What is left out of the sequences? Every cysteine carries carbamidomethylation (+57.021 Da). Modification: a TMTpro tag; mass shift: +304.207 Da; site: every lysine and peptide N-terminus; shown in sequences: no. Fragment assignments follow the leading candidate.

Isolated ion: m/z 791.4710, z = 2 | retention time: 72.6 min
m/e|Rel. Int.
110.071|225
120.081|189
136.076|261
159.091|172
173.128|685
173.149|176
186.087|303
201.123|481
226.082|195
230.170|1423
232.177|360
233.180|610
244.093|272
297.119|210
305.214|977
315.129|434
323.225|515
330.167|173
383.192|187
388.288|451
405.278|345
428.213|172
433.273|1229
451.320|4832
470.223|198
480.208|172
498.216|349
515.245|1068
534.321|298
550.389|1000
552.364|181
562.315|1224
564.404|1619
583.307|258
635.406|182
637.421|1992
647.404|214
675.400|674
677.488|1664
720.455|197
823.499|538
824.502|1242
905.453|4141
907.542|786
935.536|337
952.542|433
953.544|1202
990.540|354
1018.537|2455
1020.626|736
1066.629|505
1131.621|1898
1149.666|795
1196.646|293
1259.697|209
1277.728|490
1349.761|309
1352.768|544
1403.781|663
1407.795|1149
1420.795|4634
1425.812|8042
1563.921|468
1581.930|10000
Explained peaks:
  451.32 y1 +K
  564.40 y2 +L
  677.49 y3 +I
  907.54 y5 +DD
  1020.63 y6 +L
  1149.67 y7 +E
  433.27 b1 +Q
  562.32 b2 +E
  675.40 b3 +L
  905.45 b5 +DD
  1018.54 b6 +I
  1131.62 b7 +L
  405.28 a1
  534.32 a2
  647.40 a3
  990.54 a6
  1581.93 precursor
  305.21 whole tag
Possible identities:
  QELDDILK [99%]
PTMs: only the fixed ones
Formula: C58[13C]14H122N12[15N]4O22
Cleavages seen: 6 of 7
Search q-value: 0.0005
Measured neutral mass: 1580.927 Da
Stretches of unproven order: none

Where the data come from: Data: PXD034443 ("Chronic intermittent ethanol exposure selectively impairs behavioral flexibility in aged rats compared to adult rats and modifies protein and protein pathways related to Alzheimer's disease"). Sample: Rattus norvegicus. Conditions of this sample: material: hippocampus; time: young adult (8 weeks old at start); tmt mix: ethanol gavage and water gavage rats; fraction: 20. Digestion enzyme: trypsin. Which instrument? Q Exactive HF.